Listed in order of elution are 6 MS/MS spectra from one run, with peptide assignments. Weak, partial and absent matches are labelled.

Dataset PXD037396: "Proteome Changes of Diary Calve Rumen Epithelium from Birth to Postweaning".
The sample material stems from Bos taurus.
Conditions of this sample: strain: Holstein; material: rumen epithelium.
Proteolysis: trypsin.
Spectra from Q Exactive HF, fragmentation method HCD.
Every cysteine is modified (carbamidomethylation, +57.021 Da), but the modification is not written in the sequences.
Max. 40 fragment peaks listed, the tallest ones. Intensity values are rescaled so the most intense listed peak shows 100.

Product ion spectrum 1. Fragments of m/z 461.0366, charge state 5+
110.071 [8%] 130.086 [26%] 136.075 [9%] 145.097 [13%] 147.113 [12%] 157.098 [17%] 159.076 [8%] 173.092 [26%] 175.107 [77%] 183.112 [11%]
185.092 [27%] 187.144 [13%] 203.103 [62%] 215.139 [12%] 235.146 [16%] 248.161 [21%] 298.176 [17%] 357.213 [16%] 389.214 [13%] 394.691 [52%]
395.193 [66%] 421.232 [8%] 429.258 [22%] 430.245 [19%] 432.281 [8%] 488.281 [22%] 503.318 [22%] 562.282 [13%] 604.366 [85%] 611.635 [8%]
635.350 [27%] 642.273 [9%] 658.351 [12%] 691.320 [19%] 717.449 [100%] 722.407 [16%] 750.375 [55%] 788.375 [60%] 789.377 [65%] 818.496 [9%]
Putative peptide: no reliable match

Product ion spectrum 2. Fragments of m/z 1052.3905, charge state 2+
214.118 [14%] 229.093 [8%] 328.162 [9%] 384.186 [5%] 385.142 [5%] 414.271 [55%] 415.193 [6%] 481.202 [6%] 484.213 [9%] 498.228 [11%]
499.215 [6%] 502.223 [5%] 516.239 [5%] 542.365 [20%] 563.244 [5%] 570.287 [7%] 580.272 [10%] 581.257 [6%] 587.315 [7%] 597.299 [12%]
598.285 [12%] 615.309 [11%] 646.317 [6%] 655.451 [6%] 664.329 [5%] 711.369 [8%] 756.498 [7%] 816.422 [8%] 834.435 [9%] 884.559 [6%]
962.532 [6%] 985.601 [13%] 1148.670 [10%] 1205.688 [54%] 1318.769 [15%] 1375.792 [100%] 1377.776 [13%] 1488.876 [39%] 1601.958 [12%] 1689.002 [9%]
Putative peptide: no peptide assigned

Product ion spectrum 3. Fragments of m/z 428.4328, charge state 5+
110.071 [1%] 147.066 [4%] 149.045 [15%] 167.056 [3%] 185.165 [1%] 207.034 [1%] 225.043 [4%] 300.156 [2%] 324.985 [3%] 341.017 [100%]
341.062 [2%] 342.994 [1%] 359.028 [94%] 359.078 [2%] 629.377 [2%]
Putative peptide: none found

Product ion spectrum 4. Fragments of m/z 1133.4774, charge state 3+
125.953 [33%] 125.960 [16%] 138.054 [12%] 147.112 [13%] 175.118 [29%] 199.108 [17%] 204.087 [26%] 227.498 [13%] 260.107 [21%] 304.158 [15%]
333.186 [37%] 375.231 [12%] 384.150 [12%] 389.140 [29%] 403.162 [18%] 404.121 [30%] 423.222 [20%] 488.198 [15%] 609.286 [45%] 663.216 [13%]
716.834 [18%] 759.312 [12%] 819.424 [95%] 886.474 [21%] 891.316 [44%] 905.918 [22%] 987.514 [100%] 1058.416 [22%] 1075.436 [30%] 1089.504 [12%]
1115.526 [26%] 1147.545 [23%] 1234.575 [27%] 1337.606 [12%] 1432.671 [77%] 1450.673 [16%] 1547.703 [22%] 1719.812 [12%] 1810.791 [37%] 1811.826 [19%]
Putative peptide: no confident match

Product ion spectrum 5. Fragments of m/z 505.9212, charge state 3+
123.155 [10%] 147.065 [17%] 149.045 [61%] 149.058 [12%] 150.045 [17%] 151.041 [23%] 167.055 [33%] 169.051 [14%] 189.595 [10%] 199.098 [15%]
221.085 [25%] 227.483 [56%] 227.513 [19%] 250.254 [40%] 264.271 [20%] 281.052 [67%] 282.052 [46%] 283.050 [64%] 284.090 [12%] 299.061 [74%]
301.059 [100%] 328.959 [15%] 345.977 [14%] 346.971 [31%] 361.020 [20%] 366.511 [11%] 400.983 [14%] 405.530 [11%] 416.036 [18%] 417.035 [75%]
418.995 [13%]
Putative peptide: no peptide assigned

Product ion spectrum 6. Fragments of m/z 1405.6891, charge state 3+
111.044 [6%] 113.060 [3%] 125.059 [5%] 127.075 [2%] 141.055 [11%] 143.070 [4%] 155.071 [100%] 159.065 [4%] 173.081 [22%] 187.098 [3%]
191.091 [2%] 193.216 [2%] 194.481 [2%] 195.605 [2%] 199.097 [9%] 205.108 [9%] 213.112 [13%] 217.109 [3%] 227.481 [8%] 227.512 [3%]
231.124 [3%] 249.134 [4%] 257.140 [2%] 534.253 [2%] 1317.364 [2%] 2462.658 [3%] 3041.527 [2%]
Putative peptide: none found